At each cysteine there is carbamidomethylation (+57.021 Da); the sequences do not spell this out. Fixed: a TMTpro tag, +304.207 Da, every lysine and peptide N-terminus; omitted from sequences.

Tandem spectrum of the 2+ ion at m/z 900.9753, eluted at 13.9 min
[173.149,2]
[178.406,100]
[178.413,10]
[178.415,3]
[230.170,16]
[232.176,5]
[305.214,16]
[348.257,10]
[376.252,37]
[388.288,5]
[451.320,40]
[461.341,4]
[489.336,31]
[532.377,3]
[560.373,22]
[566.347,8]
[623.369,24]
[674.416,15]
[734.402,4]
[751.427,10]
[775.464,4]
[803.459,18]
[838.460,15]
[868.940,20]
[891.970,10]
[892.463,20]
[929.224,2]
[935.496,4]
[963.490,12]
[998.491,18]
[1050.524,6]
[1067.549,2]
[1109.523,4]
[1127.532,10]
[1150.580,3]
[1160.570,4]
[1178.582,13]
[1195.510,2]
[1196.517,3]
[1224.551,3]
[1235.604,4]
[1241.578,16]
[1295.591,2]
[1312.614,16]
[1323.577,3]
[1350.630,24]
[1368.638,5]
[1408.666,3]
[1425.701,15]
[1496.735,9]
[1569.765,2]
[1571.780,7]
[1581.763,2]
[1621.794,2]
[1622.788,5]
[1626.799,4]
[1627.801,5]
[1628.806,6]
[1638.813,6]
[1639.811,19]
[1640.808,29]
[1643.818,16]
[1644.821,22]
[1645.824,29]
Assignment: ALANECSQGDK 99%
Chemical formula: C62[13C]14H127N17[15N]4O26S
Calculated monoisotopic mass: 1799.9333 Da
Precursor error: +1.5 ppm
Bond coverage: 10 of 10
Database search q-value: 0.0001
Precursor neutral mass: 1799.936 Da
Stretches of unproven order: none
Peak labels: 451.320: y1 | 566.347: y2 | 623.369: y3 | 751.427: y4 | 838.460: y5 | 998.491: y6 | 1127.532: y7 | 1241.578: y8 | 1312.614: y9 | 1425.701: y10 | 376.252: b1 | 489.336: b2 | 560.373: b3 | 674.416: b4 | 803.459: b5 | 963.490: b6 | 1050.524: b7 | 1178.582: b8 | 1235.604: b9 | 1350.630: b10 | 734.402: y4-NH3 | 1109.523: y7-H2O | 1224.551: y8-NH3 | 1295.591: y9-NH3 | 1408.666: y10-NH3 | 1160.570: b8-H2O | 348.257: a1 | 461.341: a2 | 532.377: a3 | 775.464: a5 | 935.496: a6 | 1150.580: a8 | 891.970: precursor-H2O²⁺ | 892.463: precursor-NH3²⁺ | 305.214: intact tag

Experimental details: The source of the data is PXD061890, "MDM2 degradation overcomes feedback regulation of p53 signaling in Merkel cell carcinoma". The sample was obtained from Homo sapiens. The digesting enzyme was trypsin. Acquired on Orbitrap Fusion Lumos with HCD.